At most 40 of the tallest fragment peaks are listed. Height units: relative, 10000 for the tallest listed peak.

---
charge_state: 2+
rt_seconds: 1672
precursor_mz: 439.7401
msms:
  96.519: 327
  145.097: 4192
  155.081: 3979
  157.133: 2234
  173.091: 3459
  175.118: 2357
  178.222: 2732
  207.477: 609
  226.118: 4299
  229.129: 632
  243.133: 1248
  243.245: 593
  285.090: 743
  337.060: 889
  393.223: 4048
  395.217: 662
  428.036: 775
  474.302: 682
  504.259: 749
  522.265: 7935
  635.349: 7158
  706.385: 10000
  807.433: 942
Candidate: ATALEFAR
Assignment confidence: confident
Formula: C39H63N11O12
Matched intensity: 84%
Bonds covered: 6 of 7
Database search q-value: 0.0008
Protein's organism: Mycolicibacterium smegmatis
Precursor neutral mass: 877.466 Da
Assignments: 145.097 = a2, 155.081 = b2-H2O, 173.091 = b2, 175.118 = y1, 226.118 = b3-H2O, 229.129 = y2-NH3, 243.133 = internal LE, 393.223 = y3, 395.217 = y7-H2O++, 504.259 = y4-H2O, 522.265 = y4, 635.349 = y5, 706.385 = y6, 807.433 = y7

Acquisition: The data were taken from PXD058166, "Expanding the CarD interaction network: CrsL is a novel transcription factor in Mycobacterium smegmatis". Taxonomy: Mycolicibacterium smegmatis. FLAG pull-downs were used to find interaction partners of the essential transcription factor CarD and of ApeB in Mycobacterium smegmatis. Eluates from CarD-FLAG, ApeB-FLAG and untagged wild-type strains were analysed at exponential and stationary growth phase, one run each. Sample details: material: cells; genotype: CarD-FLAG; treatment: anhydrotetracycline induction; dose: 1 ng/mL anhydrotetracycline; time: stationary phase (24 h); medium: Middlebrook 7H9 with 0.2% glycerol and 0.05% Tween 80; extract: anti-FLAG immunoprecipitation eluate. Proteins were subjected to digestion with trypsin. Instrument = Orbitrap Fusion Lumos; fragmentation = HCD.